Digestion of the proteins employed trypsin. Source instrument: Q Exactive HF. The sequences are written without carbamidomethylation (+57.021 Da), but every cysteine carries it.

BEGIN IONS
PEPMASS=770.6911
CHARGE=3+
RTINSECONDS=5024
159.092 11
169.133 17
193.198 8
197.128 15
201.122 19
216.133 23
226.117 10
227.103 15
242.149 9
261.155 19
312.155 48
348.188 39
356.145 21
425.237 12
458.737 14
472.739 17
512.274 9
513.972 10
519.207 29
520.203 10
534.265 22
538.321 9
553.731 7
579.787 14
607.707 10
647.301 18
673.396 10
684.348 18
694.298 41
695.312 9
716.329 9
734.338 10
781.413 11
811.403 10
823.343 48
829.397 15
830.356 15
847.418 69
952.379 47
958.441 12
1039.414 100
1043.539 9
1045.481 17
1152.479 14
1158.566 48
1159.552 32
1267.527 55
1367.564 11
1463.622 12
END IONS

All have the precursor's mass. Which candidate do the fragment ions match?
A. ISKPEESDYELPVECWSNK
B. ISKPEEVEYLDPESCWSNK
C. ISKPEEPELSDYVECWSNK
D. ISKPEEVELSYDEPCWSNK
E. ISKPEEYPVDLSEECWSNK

The answer is ISKPEEYPVDLSEECWSNK, option E. The matched b and y ions number 7 for A, 6 for B, 9 for C, 6 for D and 18 for E.

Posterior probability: 99%
Identified fragments:
y8: 1039.41
b7: 847.42
y10: 1267.53
y6: 823.34
int(PVD): 312.16
b10: 1158.57
y7: 952.38
y5: 694.30
y3: 348.19
int(PEEY): 519.21
int(SK): 216.13
y4: 534.27
int(PEE): 356.15
b2: 201.12
y2: 261.16
b6: 684.35
int(PV-CO): 169.13
b8++: 472.74
int(PE): 227.10
b7-H2O: 829.40
int(PV): 197.13
b10++: 579.79
y9: 1152.48
y12: 1463.62
int(PVDL): 425.24
imm(W): 159.09
y8++: 520.20
b9: 1043.54
int(PVDLS): 512.27